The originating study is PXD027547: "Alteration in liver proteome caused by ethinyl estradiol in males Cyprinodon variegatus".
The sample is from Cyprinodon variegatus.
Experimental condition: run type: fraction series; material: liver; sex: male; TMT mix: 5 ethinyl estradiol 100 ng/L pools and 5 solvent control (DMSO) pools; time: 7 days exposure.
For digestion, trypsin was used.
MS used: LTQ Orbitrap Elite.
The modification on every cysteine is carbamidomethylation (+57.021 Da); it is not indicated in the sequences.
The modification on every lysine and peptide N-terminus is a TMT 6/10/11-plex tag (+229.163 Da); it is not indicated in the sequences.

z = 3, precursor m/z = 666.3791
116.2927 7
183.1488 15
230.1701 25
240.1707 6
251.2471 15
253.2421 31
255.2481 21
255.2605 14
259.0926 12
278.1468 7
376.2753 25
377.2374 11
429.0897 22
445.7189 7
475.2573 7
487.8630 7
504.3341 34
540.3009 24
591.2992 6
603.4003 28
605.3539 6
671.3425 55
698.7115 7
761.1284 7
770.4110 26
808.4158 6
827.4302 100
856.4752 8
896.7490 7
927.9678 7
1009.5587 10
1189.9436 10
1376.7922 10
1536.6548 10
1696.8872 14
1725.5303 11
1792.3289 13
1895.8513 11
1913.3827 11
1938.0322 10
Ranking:
1. FYMVGPIEEVVQK | 0.99
Modifications: only the fixed ones
Precursor error: +2.3 ppm
Explained intensity: 52%
Bonds covered: 8 of 12
Protein: ATP synthase subunit beta (A0A3Q2CPA7)
Protein positions: 497-509
Species: Cyprinodon variegatus
Precursor neutral mass: 1996.115 Da
Peptide ends: one end was not made by the enzyme
Order taken from the database: P6-V10
Peak labels:
116.2927 7 ?
183.1488 15 ?
230.1701 25 intact tag
240.1707 6 ?
251.2471 15 ?
253.2421 31 ?
255.2481 21 ?
255.2605 14 ?
259.0926 12 internal EE
278.1468 7 ?
376.2753 25 y1
377.2374 11 b1
429.0897 22 ?
445.7189 7 ?
475.2573 7 ?
487.8630 7 ?
504.3341 34 y2
540.3009 24 b2
591.2992 6 ?
603.4003 28 y3
605.3539 6 y9-H2O++
671.3425 55 b3
698.7115 7 ?
761.1284 7 ?
770.4110 26 b4
808.4158 6 ?
827.4302 100 b5
856.4752 8 ?
896.7490 7 ?
927.9678 7 ?
1009.5587 10 ?
1189.9436 10 ?
1376.7922 10 ?
1536.6548 10 ?
1696.8872 14 ?
1725.5303 11 ?
1792.3289 13 ?
1895.8513 11 ?
1913.3827 11 ?
1938.0322 10 ?